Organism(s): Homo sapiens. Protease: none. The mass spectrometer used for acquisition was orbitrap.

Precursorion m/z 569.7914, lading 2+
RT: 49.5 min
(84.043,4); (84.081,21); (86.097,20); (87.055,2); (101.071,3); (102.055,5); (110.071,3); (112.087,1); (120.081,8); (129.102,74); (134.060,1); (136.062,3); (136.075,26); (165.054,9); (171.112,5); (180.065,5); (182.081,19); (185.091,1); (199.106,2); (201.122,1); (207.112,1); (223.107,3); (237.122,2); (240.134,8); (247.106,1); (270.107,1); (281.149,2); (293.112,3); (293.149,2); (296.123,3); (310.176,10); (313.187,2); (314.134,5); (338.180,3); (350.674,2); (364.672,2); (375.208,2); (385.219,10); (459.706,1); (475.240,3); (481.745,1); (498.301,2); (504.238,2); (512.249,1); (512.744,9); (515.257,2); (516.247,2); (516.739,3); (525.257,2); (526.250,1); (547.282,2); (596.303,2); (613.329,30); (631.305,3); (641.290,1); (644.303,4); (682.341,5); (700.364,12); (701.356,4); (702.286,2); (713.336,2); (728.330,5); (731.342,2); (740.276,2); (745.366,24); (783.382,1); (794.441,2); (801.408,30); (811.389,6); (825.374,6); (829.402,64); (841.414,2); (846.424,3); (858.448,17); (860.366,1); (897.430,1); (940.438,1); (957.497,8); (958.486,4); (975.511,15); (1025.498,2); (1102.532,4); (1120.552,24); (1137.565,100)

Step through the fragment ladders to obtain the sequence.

Precursor m/z 569.7914 at 2+ works out to 1137.568 Da neutral mass.

y ladder, starting at 19.018 for water plus a proton, read from the C-terminus:
y1 182.081: +163.063 = Y
y2 310.176: +128.095 = K
y4 526.250: +216.074 = a mass that would fit C + L/I, or D + T, or E + S
MH+ exceeds the last y ion by 612.33, corresponding to a gap, left open

Reading from the N-terminal end, the b series starts at a proton (1.007):
b? 385.219: +384.212 = a gap, left open
b? 498.301: +113.082 = L/I
b? 613.329: +115.028 = D
b? 700.364: +87.035 = S
b? 829.402: +129.038 = E
b? 957.497: +128.095 = K
What is left from the last b ion to MH+ less water: 163.07 = Y

So far the sequence reads [384.212 Da]LDSEKY, with masses in place of the unread parts. Each L may be isoleucine.

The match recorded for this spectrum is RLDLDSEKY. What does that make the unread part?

- RLD: calculated 384.212, observed 384.212
The peptide's calculated mass is 1137.567 Da.

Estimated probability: 99%
Fragment ions: y1 = 182.081 | y2 = 310.176 | y4 = 526.250 | b3 = 385.219 | b4 = 498.301 | b5 = 613.329 | b6 = 700.364 | b7 = 829.402 | b8 = 957.497 | y2-NH3 = 293.149 | b5-NH3 = 596.303 | b7-H2O = 811.389 | a7 = 801.408 | imm. E-H2O = 84.043 | imm. K-NH3 = 84.081 | imm. L/I = 86.097 | imm. E = 102.055 | imm. R-NH3 = 112.087 | imm. Y = 136.075